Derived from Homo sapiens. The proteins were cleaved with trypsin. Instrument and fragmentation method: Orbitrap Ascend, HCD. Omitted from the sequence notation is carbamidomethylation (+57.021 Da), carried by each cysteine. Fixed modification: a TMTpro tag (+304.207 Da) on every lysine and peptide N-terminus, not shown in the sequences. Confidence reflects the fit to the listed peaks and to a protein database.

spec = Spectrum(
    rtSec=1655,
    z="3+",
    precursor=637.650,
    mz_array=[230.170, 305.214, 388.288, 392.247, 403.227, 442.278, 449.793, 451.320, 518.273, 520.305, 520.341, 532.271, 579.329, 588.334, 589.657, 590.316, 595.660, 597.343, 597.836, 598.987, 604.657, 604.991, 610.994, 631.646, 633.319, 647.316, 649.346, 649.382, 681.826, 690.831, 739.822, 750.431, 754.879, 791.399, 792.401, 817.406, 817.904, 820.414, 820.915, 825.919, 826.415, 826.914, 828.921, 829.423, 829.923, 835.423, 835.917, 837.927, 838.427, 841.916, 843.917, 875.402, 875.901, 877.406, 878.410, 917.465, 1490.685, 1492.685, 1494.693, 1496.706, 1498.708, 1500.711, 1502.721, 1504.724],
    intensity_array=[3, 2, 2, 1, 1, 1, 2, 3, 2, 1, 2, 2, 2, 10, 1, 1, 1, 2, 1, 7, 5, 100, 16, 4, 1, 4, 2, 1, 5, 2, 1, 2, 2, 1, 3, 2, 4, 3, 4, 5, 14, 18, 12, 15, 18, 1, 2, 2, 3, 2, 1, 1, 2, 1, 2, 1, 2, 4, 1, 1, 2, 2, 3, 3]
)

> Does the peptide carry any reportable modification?
Yes: phosphorylation on S9.

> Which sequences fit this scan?
SQEREETES(+79.97)K 98%

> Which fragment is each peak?
305.214 whole tag | 392.247 b1 | 403.227 b4^2 | 451.320 y1 | 520.305 b2 | 520.341 y2-98 | 532.271 b6^2 | 604.991 parent-98^3 | 631.646 parent-18^3 | 647.316 b8^2 | 649.346 b3 | 649.382 y3-98 | 681.826 b9-98^2 | 750.431 y4-98 | 917.465 b5-17

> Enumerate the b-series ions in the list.
b1, b2, b3, b4, b6 and b8.

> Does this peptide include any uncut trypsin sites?
The peptide has 1, after R4.

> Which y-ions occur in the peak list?
y1.

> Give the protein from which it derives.
AT-rich interactive domain-containing protein 4A (ARID4A, P29374), residues 549 to 558.